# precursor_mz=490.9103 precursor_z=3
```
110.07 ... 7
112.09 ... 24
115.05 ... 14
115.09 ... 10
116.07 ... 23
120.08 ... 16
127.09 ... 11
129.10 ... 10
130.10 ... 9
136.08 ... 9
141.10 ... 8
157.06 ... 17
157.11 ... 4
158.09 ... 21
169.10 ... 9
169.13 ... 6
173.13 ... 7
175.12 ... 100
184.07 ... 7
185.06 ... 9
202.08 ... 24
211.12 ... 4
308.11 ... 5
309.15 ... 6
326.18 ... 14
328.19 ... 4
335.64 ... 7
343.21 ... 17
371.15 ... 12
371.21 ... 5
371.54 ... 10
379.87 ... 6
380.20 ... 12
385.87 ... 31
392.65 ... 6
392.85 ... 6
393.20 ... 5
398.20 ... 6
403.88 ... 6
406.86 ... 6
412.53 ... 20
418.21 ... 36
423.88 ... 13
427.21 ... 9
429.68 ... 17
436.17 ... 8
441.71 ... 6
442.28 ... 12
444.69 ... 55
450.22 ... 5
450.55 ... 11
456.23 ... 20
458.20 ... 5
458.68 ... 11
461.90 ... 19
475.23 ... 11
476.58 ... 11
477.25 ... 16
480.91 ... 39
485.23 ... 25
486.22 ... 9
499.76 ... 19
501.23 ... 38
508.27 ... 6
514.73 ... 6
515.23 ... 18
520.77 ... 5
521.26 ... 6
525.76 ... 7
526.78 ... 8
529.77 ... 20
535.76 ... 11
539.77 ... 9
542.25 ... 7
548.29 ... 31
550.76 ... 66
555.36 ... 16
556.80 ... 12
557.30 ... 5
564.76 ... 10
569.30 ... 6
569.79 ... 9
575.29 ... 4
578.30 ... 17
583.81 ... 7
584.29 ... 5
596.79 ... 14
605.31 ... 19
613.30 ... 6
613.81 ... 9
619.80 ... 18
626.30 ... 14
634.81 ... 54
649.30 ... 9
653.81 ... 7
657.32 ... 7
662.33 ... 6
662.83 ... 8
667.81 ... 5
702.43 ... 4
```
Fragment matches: -
Matches: unidentified
Observed mass: 1469.709 Da

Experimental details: Protein cleavage by trypsin. MS2 fragmentation method: HCD.